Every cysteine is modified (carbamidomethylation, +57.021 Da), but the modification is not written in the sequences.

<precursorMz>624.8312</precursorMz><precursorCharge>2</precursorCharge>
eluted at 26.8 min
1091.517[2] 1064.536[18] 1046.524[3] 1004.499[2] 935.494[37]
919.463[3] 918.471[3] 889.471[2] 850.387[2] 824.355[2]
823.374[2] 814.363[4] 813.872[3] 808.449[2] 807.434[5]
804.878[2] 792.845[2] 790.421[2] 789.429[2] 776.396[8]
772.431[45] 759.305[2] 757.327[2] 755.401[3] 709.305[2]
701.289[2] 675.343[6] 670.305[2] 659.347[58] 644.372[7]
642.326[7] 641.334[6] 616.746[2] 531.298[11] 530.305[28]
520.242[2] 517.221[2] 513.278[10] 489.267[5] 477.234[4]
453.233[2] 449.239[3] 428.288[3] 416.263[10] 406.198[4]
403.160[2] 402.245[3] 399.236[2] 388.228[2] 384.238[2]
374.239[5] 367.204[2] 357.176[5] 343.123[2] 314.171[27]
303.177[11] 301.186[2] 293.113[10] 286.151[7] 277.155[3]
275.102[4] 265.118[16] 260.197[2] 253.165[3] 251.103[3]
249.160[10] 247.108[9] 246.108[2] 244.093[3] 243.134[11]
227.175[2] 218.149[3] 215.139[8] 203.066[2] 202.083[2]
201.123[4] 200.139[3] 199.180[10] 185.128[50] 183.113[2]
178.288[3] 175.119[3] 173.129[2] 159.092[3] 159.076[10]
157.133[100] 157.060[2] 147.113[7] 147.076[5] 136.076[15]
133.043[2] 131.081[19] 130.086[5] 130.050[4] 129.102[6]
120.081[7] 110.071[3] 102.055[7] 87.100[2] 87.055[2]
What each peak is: 87.055 (immonium N) | 102.055 (immonium E) | 130.050 (y1-NH3) | 136.076 (immonium Y) | 147.076 (y1) | 157.133 (a2) | 185.128 (b2) | 215.139 (int LE-CO) | 243.134 (int LE) | 244.093 (int EN) | 249.160 (int YI-CO) | 265.118 (int EY-CO) | 275.102 (int EY-H2O) | 277.155 (int YI) | 286.151 (y2-NH3) | 293.113 (int EY) | 303.177 (y2) | 314.171 (b3) | 357.176 (int IEN) | 384.238 (int NLR) | 399.236 (y3-NH3) | 406.198 (int LEY) | 416.263 (y3) | 449.239 (a4) | 477.234 (b4) | 513.278 (y4-NH3) | 520.242 (int YIEN) | 530.305 (y4) | 641.334 (y5-H2O) | 642.326 (y5-NH3) | 659.347 (y5) | 755.401 (y6-NH3) | 772.431 (y6) | 918.471 (y7-NH3) | 935.494 (y7) | 1046.524 (y8-H2O) | 1064.536 (y8)
Interpretation: ALEYIENLRQ
P(correct): 99%
Also possible: none
PTMs: none; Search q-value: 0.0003; Protein: Secretogranin-2 (SCG2, P13521); Residues: 58-67; Peptide ends: one end was not made by the enzyme; Residues the ladder does not order: A1-L2

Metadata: Sample species: Homo sapiens. Experimental condition: material: conditioned medium; strain: leader subpopulation. The protease here was trypsin. Acquisition: HCD on Thermo Orbitrap Fusion Lumos Tribrid.